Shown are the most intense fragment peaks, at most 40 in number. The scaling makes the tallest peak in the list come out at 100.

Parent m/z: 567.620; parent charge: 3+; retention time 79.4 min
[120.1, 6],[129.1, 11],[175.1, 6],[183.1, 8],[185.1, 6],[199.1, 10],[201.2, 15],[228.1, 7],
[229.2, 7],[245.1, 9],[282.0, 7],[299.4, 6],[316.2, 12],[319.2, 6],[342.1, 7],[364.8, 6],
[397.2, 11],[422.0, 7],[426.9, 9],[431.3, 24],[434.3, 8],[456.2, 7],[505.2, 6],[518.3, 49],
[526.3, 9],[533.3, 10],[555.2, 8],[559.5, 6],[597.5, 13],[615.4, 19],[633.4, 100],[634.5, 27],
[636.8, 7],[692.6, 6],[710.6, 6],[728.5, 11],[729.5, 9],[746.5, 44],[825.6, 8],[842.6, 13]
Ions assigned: 175.1 is y1, 183.1 is b2-H2O, 201.2 is b2, 229.2 is y2-NH3, 397.2 is b4-H2O, 431.3 is y4, 518.3 is y5, 526.3 is b5-H2O, 615.4 is b6, 633.4 is y6, 634.5 is y6 iso1, 692.6 is y13-H2O++, 746.5 is y7, 825.6 is b8-NH3, 842.6 is b8 or y8-NH3
Best candidate: EAVDEALNLLDSGQAR
Certainty: 99%
Alternatives: none in contention
Formula: C70H117N21O28
Calculated mass: 1699.8377 Da
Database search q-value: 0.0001
Neutral mass: 1699.838 Da
Stretches of unproven order: E1-A2, V3-A6, L7-L9, G13-A15

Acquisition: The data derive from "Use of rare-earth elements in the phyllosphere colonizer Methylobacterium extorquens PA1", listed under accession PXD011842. organism=Methylorubrum extorquens PA1. The sample: strain: PA1; material: bacterial cells. The digest was prepared with trypsin. Setup: Orbitrap Fusion, HCD. Fragment m/z values are accurate only to about 0.5.